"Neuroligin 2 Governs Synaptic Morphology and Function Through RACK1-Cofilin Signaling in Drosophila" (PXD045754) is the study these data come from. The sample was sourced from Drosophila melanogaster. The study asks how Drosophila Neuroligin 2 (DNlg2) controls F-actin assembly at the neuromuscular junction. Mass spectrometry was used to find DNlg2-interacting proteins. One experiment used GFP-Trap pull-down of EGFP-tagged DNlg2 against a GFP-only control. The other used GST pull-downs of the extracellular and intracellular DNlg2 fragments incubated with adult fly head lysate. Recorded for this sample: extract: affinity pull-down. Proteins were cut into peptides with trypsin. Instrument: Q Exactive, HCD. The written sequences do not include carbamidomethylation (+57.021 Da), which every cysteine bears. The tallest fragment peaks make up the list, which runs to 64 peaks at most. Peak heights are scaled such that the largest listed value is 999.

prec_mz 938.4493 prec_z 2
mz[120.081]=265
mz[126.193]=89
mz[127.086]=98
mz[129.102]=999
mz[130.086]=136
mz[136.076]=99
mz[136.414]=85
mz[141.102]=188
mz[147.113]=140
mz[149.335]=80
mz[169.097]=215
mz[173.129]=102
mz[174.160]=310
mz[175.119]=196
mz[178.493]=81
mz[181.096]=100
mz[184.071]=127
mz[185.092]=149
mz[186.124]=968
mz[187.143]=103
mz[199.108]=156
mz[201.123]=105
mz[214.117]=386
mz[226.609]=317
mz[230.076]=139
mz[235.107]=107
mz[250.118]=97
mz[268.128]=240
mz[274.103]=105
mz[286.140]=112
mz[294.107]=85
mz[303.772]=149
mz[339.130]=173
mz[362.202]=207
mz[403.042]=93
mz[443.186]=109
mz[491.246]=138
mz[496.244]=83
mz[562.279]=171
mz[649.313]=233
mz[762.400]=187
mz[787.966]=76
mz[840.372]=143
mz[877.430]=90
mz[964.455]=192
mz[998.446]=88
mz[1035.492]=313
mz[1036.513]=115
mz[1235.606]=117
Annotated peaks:
147.113	y(1)
362.202	y(3)
491.246	y(4)
562.279	y(5)
649.313	y(6)
762.400	y(7)
877.430	y(8)
964.455	y(9)
1035.492	y(10)
1235.606	y(12)
214.117	b(2)
443.186	b(4)
129.102	y(1)-H2O
130.086	y(1)-NH3
186.124	a(2)
268.128	internal PTS-H2O
274.103	internal ASD
286.140	internal PTS
Best hit: NVNDPTSIASDLSAENTK [secure]
PTMs: none | Theoretical neutral mass: 1874.8858 Da | Matched intensity: 53% | Order not fixed by the main ion series: N1-V2, N3-D4, P5-T6, S7-I8, N16-T17